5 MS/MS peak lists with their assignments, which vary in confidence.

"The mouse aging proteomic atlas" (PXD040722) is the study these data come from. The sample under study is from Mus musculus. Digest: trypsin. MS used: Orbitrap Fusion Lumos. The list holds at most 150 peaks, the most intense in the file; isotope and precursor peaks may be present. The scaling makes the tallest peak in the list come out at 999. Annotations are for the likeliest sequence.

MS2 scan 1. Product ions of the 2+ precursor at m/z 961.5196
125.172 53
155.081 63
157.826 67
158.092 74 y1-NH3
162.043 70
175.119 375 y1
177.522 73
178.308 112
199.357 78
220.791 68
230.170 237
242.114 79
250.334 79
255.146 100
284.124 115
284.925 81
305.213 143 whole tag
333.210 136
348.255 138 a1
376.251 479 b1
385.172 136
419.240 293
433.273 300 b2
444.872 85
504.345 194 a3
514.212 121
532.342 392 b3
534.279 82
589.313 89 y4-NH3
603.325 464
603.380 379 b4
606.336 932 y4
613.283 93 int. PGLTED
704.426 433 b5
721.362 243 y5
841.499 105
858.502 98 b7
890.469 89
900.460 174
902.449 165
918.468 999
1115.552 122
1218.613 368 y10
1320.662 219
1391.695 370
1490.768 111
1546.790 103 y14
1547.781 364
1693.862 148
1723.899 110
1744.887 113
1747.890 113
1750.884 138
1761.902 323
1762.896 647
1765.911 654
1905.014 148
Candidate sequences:
- [TMTpro]-AGVATPGLTEDQLW[Trp->Kynurenin]R (0.85)
Precursor error: +0.9 ppm
Intensity explained: 39%
Protein match: Sideroflexin-3 (Sfxn3, Q91V61)
Location: 55-69
Residues the ladder does not order: P6-G7, L8-E10, Q12-W14

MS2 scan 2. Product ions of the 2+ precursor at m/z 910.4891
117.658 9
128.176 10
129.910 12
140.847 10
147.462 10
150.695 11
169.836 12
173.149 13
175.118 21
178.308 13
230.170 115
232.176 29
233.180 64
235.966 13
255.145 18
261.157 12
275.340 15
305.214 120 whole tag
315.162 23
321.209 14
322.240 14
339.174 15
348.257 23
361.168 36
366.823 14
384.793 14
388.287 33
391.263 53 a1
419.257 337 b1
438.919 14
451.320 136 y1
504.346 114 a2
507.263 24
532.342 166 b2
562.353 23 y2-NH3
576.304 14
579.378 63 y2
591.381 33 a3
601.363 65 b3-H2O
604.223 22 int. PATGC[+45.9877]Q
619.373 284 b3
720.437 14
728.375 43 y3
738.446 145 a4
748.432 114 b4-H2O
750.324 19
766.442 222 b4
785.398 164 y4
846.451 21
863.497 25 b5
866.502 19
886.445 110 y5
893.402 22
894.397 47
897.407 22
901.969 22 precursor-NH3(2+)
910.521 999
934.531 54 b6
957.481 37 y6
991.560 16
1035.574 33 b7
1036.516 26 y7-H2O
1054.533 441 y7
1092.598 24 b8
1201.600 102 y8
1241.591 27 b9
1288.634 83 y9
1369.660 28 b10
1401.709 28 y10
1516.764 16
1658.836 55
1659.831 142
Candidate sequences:
- [+304.2071]-NISFPATGC[+45.9877]QK[+304.2071] (0.90)
Protein match: Small ribosomal subunit protein eS6 (Rps6, P62754)
Location: 4-14

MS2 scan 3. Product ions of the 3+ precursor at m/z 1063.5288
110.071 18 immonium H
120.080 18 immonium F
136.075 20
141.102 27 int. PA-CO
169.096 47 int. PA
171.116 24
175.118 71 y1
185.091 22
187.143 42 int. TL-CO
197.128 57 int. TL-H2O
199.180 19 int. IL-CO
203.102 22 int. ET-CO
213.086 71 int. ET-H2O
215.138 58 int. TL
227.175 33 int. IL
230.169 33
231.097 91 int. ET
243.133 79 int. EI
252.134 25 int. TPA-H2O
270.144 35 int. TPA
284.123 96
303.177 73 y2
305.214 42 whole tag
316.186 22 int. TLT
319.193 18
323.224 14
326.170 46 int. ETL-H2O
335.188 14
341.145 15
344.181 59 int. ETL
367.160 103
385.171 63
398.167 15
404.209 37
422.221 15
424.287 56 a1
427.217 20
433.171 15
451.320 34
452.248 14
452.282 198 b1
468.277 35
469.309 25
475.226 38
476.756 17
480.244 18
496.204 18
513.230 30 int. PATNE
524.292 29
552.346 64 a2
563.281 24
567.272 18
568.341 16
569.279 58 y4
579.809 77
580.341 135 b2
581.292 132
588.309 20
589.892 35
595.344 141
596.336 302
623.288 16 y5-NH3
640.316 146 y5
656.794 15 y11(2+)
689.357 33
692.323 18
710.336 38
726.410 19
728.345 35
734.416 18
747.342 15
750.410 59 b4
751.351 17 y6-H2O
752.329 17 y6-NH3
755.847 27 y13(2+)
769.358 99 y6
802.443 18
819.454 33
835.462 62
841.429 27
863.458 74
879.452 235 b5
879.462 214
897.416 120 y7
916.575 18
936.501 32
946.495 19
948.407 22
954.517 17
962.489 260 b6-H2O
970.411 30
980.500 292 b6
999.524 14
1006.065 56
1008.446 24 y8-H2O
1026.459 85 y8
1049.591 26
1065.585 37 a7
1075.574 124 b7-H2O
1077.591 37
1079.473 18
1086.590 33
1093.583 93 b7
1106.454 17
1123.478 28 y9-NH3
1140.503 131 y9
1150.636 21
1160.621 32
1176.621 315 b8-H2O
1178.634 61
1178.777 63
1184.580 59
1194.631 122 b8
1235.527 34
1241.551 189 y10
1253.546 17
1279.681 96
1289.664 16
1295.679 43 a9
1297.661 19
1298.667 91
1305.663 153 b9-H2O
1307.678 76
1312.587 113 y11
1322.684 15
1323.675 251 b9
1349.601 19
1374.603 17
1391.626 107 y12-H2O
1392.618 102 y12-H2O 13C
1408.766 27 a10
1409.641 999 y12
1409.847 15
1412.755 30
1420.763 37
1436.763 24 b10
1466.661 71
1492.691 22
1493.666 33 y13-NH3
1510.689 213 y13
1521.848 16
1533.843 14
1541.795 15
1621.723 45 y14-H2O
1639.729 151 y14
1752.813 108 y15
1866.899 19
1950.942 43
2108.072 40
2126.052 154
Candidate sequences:
- [TMTpro]-FQP[Oxidation]GETLTEILETPATNEQEAEHQR (0.70)

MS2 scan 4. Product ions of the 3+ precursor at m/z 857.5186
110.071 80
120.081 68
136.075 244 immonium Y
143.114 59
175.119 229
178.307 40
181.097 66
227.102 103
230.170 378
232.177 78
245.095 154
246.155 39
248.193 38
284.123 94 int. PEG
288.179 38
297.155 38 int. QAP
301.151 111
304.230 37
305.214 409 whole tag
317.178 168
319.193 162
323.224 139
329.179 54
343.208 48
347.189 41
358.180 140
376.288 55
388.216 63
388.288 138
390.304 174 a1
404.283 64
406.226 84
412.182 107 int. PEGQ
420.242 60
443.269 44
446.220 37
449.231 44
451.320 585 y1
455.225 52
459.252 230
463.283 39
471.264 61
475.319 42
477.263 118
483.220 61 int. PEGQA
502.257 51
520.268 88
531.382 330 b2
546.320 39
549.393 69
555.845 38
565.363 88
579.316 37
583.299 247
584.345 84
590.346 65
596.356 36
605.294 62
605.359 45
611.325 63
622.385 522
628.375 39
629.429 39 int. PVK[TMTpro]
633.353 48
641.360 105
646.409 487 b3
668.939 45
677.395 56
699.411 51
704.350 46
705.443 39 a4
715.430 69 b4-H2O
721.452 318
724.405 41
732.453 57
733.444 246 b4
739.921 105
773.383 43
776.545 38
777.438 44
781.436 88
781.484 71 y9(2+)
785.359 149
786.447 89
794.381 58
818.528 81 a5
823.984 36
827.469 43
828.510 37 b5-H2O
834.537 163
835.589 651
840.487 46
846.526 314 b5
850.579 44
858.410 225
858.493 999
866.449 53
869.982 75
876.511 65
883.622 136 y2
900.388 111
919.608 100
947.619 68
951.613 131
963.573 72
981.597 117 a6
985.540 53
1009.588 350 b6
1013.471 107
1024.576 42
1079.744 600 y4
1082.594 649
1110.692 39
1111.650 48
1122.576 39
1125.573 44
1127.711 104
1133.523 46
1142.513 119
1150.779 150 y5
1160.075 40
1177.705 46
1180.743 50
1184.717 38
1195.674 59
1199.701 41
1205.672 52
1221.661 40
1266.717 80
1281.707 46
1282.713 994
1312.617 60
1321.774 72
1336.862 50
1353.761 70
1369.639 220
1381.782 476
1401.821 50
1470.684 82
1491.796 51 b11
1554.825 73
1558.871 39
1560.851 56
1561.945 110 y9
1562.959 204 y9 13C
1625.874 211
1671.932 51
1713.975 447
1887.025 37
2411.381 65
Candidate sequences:
- [TMTpro]-LIN[Deamidated]SLYPEGQAPVK[TMTpro]K[TMTpro] (0.99)
Precursor error: +1.5 ppm
Intensity explained: 27%
Protein match: Transgelin-2 (Tagln2, Q9WVA4)
Location: 65-79
Residues the ladder does not order: L1-I2, P7-Q10, P12-V13

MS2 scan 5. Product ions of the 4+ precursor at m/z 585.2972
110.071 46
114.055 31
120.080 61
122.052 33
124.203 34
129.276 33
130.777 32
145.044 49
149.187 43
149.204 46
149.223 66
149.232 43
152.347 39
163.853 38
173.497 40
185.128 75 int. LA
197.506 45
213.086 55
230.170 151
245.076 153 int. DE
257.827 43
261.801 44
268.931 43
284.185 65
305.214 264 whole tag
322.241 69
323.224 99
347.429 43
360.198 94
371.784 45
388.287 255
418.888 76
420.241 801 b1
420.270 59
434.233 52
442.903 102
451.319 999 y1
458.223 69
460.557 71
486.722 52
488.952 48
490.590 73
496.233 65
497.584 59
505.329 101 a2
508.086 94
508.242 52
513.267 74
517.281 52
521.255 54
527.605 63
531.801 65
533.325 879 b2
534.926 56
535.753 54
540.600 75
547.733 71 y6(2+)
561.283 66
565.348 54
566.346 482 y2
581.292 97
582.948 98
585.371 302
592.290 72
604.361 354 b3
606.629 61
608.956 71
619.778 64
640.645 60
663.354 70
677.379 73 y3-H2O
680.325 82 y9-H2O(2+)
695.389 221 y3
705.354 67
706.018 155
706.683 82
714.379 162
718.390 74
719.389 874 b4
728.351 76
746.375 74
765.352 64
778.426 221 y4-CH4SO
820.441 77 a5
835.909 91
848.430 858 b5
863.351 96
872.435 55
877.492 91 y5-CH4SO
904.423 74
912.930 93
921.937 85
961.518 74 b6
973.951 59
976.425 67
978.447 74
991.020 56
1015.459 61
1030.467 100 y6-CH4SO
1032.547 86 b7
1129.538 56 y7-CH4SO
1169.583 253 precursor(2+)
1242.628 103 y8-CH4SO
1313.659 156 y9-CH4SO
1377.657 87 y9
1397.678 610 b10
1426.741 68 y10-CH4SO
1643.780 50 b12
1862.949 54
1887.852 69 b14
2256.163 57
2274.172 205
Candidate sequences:
- [TMTpro]-DLADELALVDVM[Oxidation]EDK[TMTpro] plus a calcium ion in place of two protons (+37.947 Da), site not determined (0.90)
Protein match: L-lactate dehydrogenase A chain (Ldha, P06151)
Location: 43-57